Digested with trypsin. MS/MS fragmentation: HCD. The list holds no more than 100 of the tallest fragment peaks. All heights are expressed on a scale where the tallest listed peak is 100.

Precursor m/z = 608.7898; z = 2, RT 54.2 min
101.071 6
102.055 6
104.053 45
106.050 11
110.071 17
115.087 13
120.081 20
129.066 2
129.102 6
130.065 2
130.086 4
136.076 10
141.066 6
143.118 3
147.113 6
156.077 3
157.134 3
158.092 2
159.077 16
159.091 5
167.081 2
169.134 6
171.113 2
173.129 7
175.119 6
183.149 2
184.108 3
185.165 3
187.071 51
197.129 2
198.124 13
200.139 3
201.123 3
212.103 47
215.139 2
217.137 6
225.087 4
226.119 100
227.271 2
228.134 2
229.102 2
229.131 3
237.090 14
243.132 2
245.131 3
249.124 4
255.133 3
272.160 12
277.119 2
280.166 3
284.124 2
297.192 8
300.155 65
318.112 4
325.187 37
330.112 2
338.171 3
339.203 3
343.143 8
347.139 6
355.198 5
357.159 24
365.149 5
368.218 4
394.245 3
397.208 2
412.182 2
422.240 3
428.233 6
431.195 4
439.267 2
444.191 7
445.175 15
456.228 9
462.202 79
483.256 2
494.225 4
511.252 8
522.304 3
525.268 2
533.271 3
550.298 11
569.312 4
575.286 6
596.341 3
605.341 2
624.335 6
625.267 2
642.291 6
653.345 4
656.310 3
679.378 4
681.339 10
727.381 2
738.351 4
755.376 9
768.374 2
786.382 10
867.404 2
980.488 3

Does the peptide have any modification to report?
No modifications to list.

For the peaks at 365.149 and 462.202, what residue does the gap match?
That is a gap of 97.053, so it matches proline (P) (residue mass 97.053).

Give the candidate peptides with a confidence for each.
GEIMPNIPQMS 99%

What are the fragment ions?
101.071 is imm(Q), 102.055 is imm(E), 104.053 is imm(M), 106.050 is y1, 159.077 is a2, 184.108 is PN-CO internal, 187.071 is b2, 198.124 is PQ-CO internal, 200.139 is NI-CO internal, 212.103 is PN internal, 215.139 is EI-CO internal, 217.137 is IM-CO internal, 226.119 is PQ internal, 228.134 is NI internal, 229.102 is MP internal, 237.090 is y2, 243.132 is EI internal, 245.131 is IM internal, 272.160 is a3, 300.155 is b3, 325.187 is PNI internal, 339.203 is IPQ internal, 343.143 is MPN internal, 347.139 is y3-H2O, 357.159 is PQM internal, 365.149 is y3, 422.240 is PNIP internal, 431.195 is b4, 444.191 is y4-H2O, 445.175 is y4-NH3, 456.228 is IMPN internal, 462.202 is y4, 550.298 is PNIPQ internal, 575.286 is y5, 625.267 is b6-NH3, 642.291 is b6, 681.339 is PNIPQM internal, 727.381 is a7, 738.351 is b7-NH3, 755.376 is b7, 768.374 is y7-H2O, 786.382 is y7, 980.488 is b9

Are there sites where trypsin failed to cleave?
No missed sites.

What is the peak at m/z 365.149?
The peak at m/z 365.149 belongs to y3, i.e. the last 3 residues (QMS), charge 1+.